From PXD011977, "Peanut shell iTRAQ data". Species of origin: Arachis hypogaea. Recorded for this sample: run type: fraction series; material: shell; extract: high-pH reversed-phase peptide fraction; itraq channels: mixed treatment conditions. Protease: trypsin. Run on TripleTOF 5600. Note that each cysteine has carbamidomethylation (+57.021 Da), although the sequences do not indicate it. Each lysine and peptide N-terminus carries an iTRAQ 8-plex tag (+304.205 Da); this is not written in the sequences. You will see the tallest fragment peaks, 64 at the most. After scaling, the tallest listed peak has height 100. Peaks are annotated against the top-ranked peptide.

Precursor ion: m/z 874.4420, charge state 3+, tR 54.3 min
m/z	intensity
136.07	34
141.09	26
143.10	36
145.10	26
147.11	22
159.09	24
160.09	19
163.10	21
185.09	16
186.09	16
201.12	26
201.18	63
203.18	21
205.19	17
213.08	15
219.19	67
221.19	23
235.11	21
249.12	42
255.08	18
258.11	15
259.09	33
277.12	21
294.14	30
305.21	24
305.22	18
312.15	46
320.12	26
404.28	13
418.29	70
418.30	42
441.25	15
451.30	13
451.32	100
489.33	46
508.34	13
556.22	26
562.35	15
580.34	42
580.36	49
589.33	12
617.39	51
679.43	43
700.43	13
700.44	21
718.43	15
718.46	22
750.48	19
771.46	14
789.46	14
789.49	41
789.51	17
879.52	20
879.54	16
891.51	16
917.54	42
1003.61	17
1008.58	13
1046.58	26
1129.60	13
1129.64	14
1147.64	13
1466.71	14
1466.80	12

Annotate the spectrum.
451.32 [y1 +K], 580.36 [y2 +E], 679.43 [y3 +V], 750.48 [y4 +A], 879.52 [y5 +E], 1008.58 [y6 +E], 418.30 [b1 +L], 489.33 [b2 +A], 617.39 [b3 +Q], 718.43 [b4 +T], 789.49 [b5 +A], 917.54 [b6 +Q], 1046.58 [b7 +E], 1147.64 [b8 +T], 562.35 [y2-H2O], 700.43 [b4-H2O], 771.46 [b5-H2O], 1129.60 [b8-H2O], 320.12 [internal FGD]

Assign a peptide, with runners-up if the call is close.
LAQTAQETFGDFEEAVEK (secure)

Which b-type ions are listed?
b1, b2, b3, b4, b5, b6, b7 and b8.

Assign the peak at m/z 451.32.
m/z 451.32 is assigned as y1, that is, the last residue (K), charge 1+.

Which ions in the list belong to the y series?
y1, y2, y3, y4, y5 and y6.